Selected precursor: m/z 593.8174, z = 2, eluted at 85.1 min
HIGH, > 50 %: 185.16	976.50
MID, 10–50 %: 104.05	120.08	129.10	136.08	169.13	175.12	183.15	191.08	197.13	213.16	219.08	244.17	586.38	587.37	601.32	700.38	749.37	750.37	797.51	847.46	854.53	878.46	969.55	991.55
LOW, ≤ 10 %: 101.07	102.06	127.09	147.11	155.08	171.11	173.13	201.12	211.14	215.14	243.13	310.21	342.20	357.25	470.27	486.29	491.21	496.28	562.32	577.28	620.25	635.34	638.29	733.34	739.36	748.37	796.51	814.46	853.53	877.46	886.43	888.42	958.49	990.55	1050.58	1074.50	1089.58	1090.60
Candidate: M(+15.99)ADGPLGGLLAR, fairly high
Modifications: oxidation on M1
Mass error: +2.2 ppm
Intensity explained: 10%
Cleavages seen: 5 of 11
Measured neutral mass: 1185.620 Da
Stretches of unproven order: M1-A2, P5-L6, G7-A11
Assigned peaks: y1 at 175.12, y6 at 586.38, y8 at 796.51, y9 at 853.53, b2 at 219.08, b2-CH4SO at 155.08, a2 at 191.08, imm M at 104.05

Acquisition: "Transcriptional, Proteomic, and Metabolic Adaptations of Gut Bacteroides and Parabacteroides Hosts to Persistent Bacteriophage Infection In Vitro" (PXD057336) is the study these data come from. Digested with trypsin. Fragmentation: HCD; instrument: Orbitrap Exploris 480.